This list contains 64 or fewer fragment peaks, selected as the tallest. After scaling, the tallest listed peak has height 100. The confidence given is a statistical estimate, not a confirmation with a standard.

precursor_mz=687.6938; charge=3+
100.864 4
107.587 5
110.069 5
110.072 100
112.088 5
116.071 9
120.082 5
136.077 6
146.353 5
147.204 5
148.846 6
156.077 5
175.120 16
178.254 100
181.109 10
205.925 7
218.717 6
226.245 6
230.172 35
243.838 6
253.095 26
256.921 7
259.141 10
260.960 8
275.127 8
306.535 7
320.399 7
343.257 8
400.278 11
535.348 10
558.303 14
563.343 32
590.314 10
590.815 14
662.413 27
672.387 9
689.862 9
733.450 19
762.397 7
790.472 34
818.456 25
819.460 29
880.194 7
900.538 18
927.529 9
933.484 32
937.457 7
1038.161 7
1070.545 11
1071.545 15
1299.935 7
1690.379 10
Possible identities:
1. [TMT6plex]-IGYVAGHHDFIQAM[Oxidation]TR, probability 0.99
Calculated mass: 2060.0465 Da
Matched intensity: 56%
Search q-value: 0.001
Protein match: Aminotransferase (Dhaf_2403, B8FTJ7)
Protein positions: 243-258
Ions assigned: 175.120 = y1 | 343.257 = b1 | 400.278 = b2 | 563.343 = b3 | 662.413 = b4 | 733.450 = b5 | 790.472 = b6 | 927.529 = b7 | 590.314 = b9^2 | 259.141 = y2-NH3 | 558.303 = y5-CH4SO | 818.456 = y7-CH4SO | 933.484 = y8-CH4SO | 1070.545 = y9-CH4SO | 535.348 = a3 | 110.072 = imm(H) | 112.088 = imm(R-NH3) | 120.082 = imm(F) | 136.077 = imm(Y) | 230.172 = cleaved tag | 590.815 = b9^2 M+1 | 1071.545 = y9-CH4SO M+1

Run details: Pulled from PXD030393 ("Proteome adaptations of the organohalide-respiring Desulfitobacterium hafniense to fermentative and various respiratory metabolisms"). This one is from Desulfitobacterium hafniense DCB-2. Experimental condition: strain: DCB-2; material: cells; extract: OFF-Gel peptide fraction; fraction: 10. Proteolysis was carried out with trypsin. Fragment spectra were generated by HCD and measured on Orbitrap Fusion Lumos.